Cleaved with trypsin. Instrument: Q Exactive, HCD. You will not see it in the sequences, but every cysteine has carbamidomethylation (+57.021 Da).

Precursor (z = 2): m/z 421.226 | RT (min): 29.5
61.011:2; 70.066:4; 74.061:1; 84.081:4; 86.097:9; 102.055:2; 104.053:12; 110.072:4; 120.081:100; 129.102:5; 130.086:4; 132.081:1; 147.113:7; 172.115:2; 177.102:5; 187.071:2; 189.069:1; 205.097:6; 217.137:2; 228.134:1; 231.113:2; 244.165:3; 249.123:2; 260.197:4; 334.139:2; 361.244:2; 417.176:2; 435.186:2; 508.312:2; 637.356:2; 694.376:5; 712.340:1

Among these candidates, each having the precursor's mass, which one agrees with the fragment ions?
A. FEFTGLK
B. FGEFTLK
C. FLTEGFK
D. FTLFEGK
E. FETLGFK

Chosen: B (FGEFTLK). Counting the matched b and y ions gives 3 for A, 8 for B, 2 for C, 3 for D and 2 for E.

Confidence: confident, 99%
Fragment annotation: [(74.061, "T immonium"), (84.081, "K-NH3 immonium"), (86.097, "L/I immonium"), (102.055, "E immonium"), (120.081, "F immonium"), (129.102, "y1-H2O"), (130.086, "y1-NH3"), (147.113, "y1"), (177.102, "a2"), (187.071, "internal GE"), (205.097, "b2"), (231.113, "internal FT-H2O"), (249.123, "internal FT"), (260.197, "y2"), (334.139, "b3"), (361.244, "y3"), (435.186, "internal GEFT"), (508.312, "y4"), (637.356, "y5"), (694.376, "y6")]